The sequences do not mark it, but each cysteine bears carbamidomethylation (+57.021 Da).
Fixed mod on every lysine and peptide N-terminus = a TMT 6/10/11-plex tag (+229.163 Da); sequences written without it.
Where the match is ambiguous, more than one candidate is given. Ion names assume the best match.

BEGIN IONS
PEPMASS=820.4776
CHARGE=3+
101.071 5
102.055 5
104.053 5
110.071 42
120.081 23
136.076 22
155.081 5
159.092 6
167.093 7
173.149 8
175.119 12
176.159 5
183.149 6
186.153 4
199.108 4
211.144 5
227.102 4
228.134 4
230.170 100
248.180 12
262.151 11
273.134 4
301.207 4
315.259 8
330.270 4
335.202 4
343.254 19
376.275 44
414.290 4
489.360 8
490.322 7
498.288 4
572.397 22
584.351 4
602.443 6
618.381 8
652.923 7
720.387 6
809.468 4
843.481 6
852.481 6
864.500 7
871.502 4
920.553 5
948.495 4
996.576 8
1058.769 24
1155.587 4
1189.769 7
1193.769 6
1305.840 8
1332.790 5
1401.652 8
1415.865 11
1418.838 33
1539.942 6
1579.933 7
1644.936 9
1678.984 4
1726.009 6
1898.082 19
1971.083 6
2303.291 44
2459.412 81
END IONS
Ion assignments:
imm(Q)	101.071
imm(M)	104.053
imm(F)	120.081
imm(Y)	136.076
intact tag	230.170
a1	315.259
b1	343.254
y1	376.275
y2	489.360
b2	490.322
y3	602.443
b3	618.381
y7++	652.923
b5	852.481
y5	1058.769
b8	1155.587
b10	1401.652
y11	1678.984
p	2459.412
Match: LFQYASTDMDKVLLK
Estimated confidence: near certain, 99%
Mass error: -0.2 ppm
Backbone bonds with an ion: 10 of 14
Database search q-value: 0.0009
Measured neutral mass: 2458.411 Da
Residues whose order the peaks leave open: S6-D8, M9-D10, K11-V12

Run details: Sampled organism(s): Homo sapiens. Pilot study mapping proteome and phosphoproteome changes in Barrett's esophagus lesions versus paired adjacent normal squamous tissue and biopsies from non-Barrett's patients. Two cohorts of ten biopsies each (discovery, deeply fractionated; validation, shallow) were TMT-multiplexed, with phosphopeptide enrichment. Sample details: material: esophageal biopsy; multiplexed: Barrett's esophagus, paired adjacent normal and non-Barrett's control biopsies. The peptides result from digestion with trypsin. The mass spectrometer used for acquisition was Q Exactive HF-X. Charge deconvolution was applied to those fragments whose charge was readable.